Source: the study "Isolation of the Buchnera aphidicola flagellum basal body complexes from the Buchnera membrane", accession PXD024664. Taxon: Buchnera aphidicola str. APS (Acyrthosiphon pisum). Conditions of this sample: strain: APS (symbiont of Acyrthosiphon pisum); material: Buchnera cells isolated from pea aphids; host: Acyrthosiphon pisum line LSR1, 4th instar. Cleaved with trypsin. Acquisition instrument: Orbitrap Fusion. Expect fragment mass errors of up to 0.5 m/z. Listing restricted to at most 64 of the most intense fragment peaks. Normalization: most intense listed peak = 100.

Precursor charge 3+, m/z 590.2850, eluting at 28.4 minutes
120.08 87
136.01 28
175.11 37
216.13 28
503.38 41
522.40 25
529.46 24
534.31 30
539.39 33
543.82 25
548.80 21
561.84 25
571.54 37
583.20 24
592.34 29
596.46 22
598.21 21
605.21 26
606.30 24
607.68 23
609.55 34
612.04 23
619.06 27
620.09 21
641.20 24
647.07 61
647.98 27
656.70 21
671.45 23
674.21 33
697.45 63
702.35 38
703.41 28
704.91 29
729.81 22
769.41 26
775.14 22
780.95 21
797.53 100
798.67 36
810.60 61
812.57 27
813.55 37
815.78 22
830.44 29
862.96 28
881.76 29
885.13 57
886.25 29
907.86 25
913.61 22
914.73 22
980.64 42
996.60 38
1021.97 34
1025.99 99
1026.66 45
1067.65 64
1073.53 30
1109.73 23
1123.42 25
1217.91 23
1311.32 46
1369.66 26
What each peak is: 175.11: y1, 702.35: y5, 830.44: y6, 1073.53: y8, 619.06: y9²⁺, 522.40: y12³⁺, 534.31: b9²⁺, 729.81: b12²⁺, 120.08: imm. F, 136.01: imm. Y
Suggested sequence: FGISQYNEQINYHR (0.90)
Elemental formula: C79H113N23O24
Precursor mass error: +0.2 ppm
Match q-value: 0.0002
From protein: Flagellar M-ring protein (fliF, P57175)
Location: 124-137